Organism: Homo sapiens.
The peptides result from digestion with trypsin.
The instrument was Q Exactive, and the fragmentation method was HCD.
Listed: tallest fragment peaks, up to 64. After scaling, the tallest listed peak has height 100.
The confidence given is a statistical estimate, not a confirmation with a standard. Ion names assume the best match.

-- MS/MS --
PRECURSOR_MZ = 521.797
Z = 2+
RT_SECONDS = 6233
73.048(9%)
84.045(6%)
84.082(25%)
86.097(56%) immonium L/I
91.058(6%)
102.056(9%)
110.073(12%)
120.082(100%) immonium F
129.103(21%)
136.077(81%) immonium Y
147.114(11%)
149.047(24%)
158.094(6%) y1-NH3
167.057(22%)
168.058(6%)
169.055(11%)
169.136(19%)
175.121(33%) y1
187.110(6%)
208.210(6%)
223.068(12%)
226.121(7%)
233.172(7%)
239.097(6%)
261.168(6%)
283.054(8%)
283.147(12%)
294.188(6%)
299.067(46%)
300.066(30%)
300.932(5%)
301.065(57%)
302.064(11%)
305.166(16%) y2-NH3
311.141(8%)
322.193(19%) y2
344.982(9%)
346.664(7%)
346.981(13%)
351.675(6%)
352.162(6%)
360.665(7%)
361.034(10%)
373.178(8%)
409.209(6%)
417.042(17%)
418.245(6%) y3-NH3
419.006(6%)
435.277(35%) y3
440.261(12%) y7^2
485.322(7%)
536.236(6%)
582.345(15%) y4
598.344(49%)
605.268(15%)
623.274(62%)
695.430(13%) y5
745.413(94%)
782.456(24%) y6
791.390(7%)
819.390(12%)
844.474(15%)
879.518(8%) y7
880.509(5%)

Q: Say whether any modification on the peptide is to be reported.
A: No, there is none to report.

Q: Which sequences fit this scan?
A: YPSLFIFR
How sure: very high